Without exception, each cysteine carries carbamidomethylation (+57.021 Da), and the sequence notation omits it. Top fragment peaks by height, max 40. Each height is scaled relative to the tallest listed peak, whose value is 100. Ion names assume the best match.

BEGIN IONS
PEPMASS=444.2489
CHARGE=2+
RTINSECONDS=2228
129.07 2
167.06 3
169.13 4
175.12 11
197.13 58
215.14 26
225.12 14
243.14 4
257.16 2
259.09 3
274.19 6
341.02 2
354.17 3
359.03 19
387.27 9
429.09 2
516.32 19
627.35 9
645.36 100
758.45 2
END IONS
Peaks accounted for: {"y1": 175.12, "a2": 215.14, "b2-H2O": 225.12, "b2": 243.14, "y2-NH3": 257.16, "internal EE": 259.09, "y2": 274.19, "b3-H2O": 354.17, "y3": 387.27, "y4": 516.32, "y5-H2O": 627.35, "y5": 645.36, "y6": 758.45}
Top candidate: [Acetyl]-SIEEIVR, probability 99%
Molecular formula: C38H66N10O14
Theoretical neutral mass: 886.4760 Da
Mass error: +8.2 ppm
Explained intensity: 70%
Backbone bonds with an ion: 6 of 6
Protein match: Flap endonuclease 1 (FEN1, P39748)
Protein positions: 255-261
Residues the ladder does not order: none

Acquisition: This one is from Homo sapiens. Protein cleavage by trypsin. The experiment used HCD for fragmentation.